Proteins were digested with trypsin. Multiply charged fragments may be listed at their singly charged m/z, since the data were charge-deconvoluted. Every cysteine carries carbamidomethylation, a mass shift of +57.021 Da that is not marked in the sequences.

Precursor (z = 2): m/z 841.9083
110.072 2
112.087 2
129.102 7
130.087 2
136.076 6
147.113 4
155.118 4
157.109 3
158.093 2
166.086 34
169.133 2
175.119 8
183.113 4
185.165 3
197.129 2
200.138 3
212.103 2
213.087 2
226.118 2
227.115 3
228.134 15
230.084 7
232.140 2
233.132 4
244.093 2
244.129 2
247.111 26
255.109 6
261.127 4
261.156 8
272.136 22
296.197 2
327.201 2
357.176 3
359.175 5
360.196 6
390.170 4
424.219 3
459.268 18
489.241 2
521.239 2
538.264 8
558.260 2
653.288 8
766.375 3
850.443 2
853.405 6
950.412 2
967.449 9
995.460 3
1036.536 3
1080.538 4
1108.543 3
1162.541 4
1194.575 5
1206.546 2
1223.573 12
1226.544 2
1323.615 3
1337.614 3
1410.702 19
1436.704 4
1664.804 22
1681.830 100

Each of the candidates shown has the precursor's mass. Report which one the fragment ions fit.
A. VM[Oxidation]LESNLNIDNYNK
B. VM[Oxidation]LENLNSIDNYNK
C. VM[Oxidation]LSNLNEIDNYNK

Selected: B, VM[Oxidation]LENLNSIDNYNK.

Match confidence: 99%
Assigned peaks: y1 at 147.113, y2 at 261.156, y3 at 424.219, y4 at 538.264, y5 at 653.288, y6 at 766.375, y7 at 853.405, y8 at 967.449, y9 at 1080.538, y10 at 1194.575, y11 at 1323.615, y12 at 1436.704, b2 at 247.111, b3 at 360.196, b4 at 489.241, y1-H2O at 129.102, y1-NH3 at 130.087, y2-NH3 at 244.129, y4-NH3 at 521.239, b2-CH4SO at 183.113, b3-CH4SO at 296.197, internal LEN at 357.176, internal M[Oxidation]LE at 390.170, immonium Y at 136.076